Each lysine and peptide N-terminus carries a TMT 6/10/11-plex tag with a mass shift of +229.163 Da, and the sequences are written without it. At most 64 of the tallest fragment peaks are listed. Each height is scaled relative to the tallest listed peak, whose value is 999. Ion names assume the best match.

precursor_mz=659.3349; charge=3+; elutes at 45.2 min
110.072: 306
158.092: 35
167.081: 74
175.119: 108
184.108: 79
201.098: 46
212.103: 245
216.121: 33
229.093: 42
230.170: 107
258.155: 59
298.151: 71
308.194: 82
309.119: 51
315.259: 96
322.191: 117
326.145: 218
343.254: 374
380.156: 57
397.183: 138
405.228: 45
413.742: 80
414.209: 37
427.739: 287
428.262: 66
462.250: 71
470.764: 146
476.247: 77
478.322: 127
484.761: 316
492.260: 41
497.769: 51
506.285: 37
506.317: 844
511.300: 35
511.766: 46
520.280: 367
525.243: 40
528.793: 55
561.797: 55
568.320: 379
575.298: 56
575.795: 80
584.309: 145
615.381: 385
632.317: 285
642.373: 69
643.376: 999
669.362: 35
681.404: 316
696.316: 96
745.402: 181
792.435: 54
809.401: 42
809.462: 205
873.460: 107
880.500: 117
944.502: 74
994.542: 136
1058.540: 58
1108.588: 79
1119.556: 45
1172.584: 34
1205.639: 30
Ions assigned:
- Imm-H, 110.07
- y1-17, 158.09
- y1, 175.12
- int(PN-28), 184.11
- int(NN-28), 201.10
- int(PN), 212.10
- int(NN), 229.09
- whole tag, 230.17
- y2-64, 258.16
- a1, 315.26
- b3^2+, 322.19
- int(PNN), 326.15
- b1, 343.25
- int(PNNA), 397.18
- b5^2+, 427.74
- y4-64, 428.26
- b6-17^2+, 476.25
- a2, 478.32
- b6^2+, 484.76
- y4, 492.26
- b2, 506.32
- b7-17^2+, 511.77
- b7^2+, 520.28
- int(PNNAQ), 525.24
- b8-18^2+, 575.30
- b8-17^2+, 575.80
- b8^2+, 584.31
- a3, 615.38
- y6-64, 632.32
- b3, 643.38
- b10^2+, 669.36
- y6, 696.32
- y7-64, 745.40
- y7, 809.40
- y8-64, 873.46
- y9-64, 944.50
- y10-64, 1058.54
- y11-64, 1172.58
Top hit: LYHPNNAQLGM(ox)AVM(ox)R
Posterior probability: 99%
Alternatives: -
Molecular formula: C82[13C]4H139N24[15N]O24S2; Calculated mass: 1974.9971 Da; Precursor error: -7.2 ppm; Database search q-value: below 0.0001; Source protein: [histone H3]-lysine(4) N-trimethyltransferase (SMYD1, A0A3Q2I5T8); Position in protein: 445-459; Species: Equus caballus; Neutral mass: 1974.983 Da

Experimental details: The sample originates from Equus caballus. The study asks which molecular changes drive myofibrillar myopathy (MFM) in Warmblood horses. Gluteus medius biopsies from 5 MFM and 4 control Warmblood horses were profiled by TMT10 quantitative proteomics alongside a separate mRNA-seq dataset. Conditions of this sample: strain: Warmblood; material: gluteus medius muscle; mixed groups: myofibrillar myopathy and control horses in one TMT10 set; extract: RIPA buffer protein extract, tryptic peptides. Protease: trypsin. Analysis was carried out on Q Exactive HF.